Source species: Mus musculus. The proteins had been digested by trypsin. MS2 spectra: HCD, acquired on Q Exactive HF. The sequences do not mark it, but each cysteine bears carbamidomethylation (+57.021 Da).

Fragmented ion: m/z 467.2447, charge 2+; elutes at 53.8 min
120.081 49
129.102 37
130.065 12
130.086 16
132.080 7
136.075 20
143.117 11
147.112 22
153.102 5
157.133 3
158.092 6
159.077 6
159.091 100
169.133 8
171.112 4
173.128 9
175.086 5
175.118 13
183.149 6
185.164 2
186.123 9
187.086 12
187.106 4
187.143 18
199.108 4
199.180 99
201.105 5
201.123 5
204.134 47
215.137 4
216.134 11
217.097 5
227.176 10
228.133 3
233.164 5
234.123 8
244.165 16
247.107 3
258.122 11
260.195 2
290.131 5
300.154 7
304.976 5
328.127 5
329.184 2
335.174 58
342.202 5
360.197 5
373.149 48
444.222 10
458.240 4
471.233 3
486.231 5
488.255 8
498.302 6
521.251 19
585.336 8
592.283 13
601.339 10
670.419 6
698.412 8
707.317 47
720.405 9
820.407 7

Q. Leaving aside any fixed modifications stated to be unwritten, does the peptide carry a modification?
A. None.

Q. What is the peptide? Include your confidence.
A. LIDAWMGK [0.99]

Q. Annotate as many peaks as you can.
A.
mz,ion
129.102,y_1-H2O+
130.086,y_1-NH3+
147.112,y_1+
159.091,immonium W
186.123,y_2-H2O+
187.106,y_2-NH3+
199.180,a_2+
204.134,y_2+
227.176,b_2+
258.122,int. AW
300.154,int. IDA
335.174,y_3+
342.202,b_3+
373.149,int. DAW
458.240,prec-H2O++
486.231,int. IDAW
521.251,y_4+
592.283,y_5+
707.317,y_6+
820.407,y_7+

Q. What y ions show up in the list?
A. y1, y2, y3, y4, y5, y6 and y7.

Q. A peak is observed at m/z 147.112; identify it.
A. The ion y_1+ accounts for m/z 147.112: the last residue (K), charge 1+.

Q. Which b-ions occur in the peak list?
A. b2 and b3.